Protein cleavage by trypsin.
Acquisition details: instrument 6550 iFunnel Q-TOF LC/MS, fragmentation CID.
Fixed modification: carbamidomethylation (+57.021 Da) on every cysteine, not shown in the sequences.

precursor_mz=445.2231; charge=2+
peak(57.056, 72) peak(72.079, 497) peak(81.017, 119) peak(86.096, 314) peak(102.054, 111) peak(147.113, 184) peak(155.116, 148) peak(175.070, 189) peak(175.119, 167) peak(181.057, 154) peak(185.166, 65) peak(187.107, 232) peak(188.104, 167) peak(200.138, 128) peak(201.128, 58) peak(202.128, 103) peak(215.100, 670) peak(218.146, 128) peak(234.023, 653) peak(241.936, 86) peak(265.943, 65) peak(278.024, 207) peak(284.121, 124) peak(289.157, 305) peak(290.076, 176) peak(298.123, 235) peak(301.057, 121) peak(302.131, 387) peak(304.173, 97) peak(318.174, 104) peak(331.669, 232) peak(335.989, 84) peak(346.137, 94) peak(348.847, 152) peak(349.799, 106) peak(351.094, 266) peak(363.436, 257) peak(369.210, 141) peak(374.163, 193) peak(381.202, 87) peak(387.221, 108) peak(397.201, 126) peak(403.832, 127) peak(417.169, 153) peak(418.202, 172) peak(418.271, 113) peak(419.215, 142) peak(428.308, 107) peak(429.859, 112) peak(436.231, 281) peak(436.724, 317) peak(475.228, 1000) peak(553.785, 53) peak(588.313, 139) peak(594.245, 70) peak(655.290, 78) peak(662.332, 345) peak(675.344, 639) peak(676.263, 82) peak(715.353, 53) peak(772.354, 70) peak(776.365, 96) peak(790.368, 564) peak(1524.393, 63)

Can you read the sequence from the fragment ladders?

The precursor is at m/z 445.2231, its charge is 2+, and its neutral mass is 888.432 Da.

y ladder from the C-terminus, baseline water + proton = 19.018:
y1 175.119: +156.101 = R
y2 289.157: +114.038 = N
y3 418.202: +129.045 = E
y4 475.228: +57.026 = G
y5 588.313: +113.085 = L/I
y6 675.344: +87.031 = S
y7 790.368: +115.024 = D
Step from the last y ion to MH+: 99.07 = V

b series from the N-terminal end, starting value H+ (1.007):
b2 215.100: +214.093 = a gap that fits D + V (order open)
b3 302.131: +87.031 = S

VDSLGENR, calculated mass 888.430 Da, is the peptide that was matched. These steps cannot tell L from I.

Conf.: very high
Ion assignments: 72.079 = Imm-V; 86.096 = Imm-L/I; 102.054 = Imm-E; 175.119 = y1; 187.107 = a2; 215.100 = b2; 284.121 = b3-H2O; 289.157 = y2; 302.131 = b3; 397.201 = b4-H2O; 418.202 = y3; 475.228 = y4; 588.313 = y5; 675.344 = y6; 772.354 = y7-H2O; 790.368 = y7